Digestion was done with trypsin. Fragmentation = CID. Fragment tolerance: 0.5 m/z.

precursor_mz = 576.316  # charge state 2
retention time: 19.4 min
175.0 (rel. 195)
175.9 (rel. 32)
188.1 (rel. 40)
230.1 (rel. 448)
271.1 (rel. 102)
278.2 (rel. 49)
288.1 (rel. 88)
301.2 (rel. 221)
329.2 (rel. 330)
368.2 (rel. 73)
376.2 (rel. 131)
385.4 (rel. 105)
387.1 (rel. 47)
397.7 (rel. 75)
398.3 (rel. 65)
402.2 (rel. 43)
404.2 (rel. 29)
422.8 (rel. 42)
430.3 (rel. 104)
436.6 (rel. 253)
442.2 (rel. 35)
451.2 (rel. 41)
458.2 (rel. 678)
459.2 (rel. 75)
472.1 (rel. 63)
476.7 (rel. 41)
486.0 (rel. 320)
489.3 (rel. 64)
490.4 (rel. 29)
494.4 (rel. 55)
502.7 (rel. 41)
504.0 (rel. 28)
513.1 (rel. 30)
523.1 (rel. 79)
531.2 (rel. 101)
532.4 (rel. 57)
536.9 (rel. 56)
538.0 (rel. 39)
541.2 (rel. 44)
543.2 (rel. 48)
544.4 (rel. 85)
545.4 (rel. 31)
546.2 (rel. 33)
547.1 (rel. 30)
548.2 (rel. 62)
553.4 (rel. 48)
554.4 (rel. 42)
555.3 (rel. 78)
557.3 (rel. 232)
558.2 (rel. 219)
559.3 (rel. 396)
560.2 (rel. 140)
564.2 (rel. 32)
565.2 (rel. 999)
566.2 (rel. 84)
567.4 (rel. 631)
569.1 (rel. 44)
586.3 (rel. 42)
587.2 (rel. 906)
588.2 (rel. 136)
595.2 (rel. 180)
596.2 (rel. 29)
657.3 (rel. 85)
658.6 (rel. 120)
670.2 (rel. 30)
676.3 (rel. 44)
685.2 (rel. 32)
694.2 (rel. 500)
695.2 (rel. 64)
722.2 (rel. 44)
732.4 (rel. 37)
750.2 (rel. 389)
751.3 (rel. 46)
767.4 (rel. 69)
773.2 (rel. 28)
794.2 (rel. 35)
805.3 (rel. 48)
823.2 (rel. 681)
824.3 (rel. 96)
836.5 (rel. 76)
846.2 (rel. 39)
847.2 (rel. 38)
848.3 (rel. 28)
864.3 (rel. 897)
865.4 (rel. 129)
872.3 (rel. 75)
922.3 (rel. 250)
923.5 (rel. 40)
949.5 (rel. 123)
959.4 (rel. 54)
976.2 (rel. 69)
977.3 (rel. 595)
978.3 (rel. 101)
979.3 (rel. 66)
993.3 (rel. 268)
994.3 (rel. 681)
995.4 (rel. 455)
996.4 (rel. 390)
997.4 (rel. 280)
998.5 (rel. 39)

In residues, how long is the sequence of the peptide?
7 residues long.

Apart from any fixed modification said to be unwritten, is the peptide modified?
Yes. To be listed: a TMT 6/10/11-plex tag on the N-terminus.

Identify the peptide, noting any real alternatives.
(+229.16)-VEEYNLR
Match probability: 99%

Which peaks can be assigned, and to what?
y_1 at 175.0, y_2 at 288.1, y_3 at 402.2, y_4 at 565.2, y_5 at 694.2, y_6 at 823.2, b_1 at 329.2, b_2 at 458.2, b_3 at 587.2, b_4 at 750.2, b_5 at 864.3, b_6 at 977.3, y_2-NH3 at 271.1, y_5-H2O at 676.3, y_6-H2O at 805.3, b_3-H2O at 569.1, b_5-H2O at 846.2, b_6-H2O at 959.4, a_1 at 301.2, a_3 at 559.3, a_4 at 722.2, p-H2O^2 at 567.4, b_2 M+1 at 459.2, y_4 M+1 at 566.2, b_3 M+1 at 588.2, y_5 M+1 at 695.2, b_4 M+1 at 751.3, y_6 M+1 at 824.3, b_5 M+1 at 865.4, b_6 M+1 at 978.3

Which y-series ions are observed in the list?
y1, y2, y3, y4, y5 and y6.

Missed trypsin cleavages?
Zero.

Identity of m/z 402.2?
m/z 402.2 is assigned as y_3, that is, the last 3 residues (NLR), charge 1+.

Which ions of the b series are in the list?
b1, b2, b3, b4, b5 and b6.